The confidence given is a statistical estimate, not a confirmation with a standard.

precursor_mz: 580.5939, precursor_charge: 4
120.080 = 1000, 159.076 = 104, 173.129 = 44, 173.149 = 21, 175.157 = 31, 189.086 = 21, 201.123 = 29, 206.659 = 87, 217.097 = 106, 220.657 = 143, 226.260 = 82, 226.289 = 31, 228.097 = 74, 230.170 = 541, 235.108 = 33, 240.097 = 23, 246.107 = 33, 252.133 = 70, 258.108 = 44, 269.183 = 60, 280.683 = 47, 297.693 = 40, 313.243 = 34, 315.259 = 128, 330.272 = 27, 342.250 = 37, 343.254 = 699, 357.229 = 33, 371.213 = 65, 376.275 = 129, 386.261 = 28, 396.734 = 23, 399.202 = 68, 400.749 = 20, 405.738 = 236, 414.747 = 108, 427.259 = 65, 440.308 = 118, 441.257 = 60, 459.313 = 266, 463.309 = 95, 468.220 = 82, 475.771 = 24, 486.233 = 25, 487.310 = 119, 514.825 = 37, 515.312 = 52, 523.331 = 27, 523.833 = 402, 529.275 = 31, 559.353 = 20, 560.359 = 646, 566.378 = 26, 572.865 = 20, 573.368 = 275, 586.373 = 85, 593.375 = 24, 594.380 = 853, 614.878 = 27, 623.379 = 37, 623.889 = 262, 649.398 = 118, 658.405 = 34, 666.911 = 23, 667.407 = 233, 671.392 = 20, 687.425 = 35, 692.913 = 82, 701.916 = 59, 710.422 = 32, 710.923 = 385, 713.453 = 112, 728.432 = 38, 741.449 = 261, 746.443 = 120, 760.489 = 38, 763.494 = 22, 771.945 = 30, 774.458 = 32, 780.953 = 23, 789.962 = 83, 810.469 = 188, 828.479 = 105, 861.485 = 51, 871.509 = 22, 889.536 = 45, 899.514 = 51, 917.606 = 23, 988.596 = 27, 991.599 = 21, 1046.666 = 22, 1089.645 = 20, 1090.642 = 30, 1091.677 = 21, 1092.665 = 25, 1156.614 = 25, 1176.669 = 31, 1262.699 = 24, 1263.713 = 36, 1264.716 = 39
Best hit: [+229.1629]-LPPGFSASSTVEK[+229.1629]PSK[+229.1629] (99%)
PTMs: a TMT 6/10/11-plex tag on the N-terminus, a TMT 6/10/11-plex tag on K13 and a TMT 6/10/11-plex tag on K16
Theoretical neutral mass: 2318.3454 Da
Precursor error: +0.5 ppm
Matched intensity: 76%
Cleavages seen: 14 of 15
From protein: Nuclear pore complex protein Nup155 (NUP155, O75694)
Residues: 392-407
Measured neutral mass: 2318.346 Da
Order not shown by the fragments: P3-G4
Matched peaks: 120.080 -> F immonium, 594.380 -> b4+, 343.254 -> b1+, 560.359 -> y3+, 230.170 -> tag ion, 523.833 -> y5++, 710.923 -> y9++, 573.368 -> y6++, 459.313 -> y4++, 623.889 -> y7++, 741.449 -> b5+, 667.407 -> y8++, 810.469 -> b6-H2O+, 376.275 -> y1+, 315.259 -> a1+, 746.443 -> y10++, 487.310 -> internal-EK[+229.1629], 440.308 -> b2+, 713.453 -> a5+, 217.097 -> internal-FS-H2O, 828.479 -> b6+, 159.076 -> internal-SA, 463.309 -> y2+, 586.373 -> internal-VEK[+229.1629], 789.962 -> y11++, 228.097 -> internal-SAS-H2O, 252.133 -> internal-PPG, 399.202 -> internal-PPGF, 701.916 -> y9-H2O++, 899.514 -> b7+, 280.683 -> y3++, 173.129 -> internal-TV-CO, 514.825 -> y5-H2O++, 687.425 -> internal-TVEK[+229.1629], 658.405 -> y8-H2O++, 246.107 -> internal-SAS, 235.108 -> internal-FS, 201.123 -> internal-TV, 1156.614 -> b10-H2O+, 486.233 -> internal-PPGFS, 780.953 -> y11-H2O++, 1046.666 -> y5+, 189.086 -> internal-ST, 671.392 -> internal-EK[+229.1629]PS

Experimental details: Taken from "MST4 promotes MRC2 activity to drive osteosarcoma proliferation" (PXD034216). Sample organism: Homo sapiens. Sample details: strain: SaOS-2; material: osteosarcoma cells; tmt mix: MST4 overexpression and empty vector control, three replicates each. Proteins were digested with trypsin. Fragmentation by HCD; spectra measured on Orbitrap Fusion.